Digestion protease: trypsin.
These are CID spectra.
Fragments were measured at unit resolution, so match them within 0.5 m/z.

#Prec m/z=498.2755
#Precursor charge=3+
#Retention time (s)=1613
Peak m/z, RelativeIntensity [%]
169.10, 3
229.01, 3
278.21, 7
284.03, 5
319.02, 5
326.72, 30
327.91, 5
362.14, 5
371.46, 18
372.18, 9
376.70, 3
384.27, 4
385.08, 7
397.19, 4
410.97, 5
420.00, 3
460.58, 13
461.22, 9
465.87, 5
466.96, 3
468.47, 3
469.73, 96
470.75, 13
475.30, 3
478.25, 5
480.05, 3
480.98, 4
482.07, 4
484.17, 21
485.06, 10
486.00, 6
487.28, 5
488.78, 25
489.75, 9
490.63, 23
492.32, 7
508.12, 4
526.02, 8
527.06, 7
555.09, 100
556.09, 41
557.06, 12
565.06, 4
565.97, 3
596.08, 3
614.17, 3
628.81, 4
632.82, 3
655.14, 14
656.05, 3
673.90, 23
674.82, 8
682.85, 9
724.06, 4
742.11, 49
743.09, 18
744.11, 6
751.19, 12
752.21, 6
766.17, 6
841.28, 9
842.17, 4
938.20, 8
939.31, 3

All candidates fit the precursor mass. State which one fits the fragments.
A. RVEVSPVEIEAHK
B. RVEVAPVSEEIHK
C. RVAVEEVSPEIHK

B
Totals of matched b and y ions: 6 for A, 19 for B and 10 for C.

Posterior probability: 99%
Peaks accounted for: 555.09 -> b5; 469.73 -> y8++; 742.11 -> y6; 556.09 -> b5 isotope; 326.72 -> b6++; 673.90 -> b12++; 484.17 -> b4 or b9++; 371.46 -> y6++; 743.09 -> y6 isotope; 655.14 -> y5; 460.58 -> y8-H2O++; 751.19 -> b7; 841.28 -> y7; 938.20 -> y8; 526.02 -> y4; 385.08 -> b3; 752.21 -> b7 isotope; 284.03 -> y2; 842.17 -> y7 isotope; 397.19 -> y3; 508.12 -> y4-H2O; 656.05 -> y5 isotope; 939.31 -> y8 isotope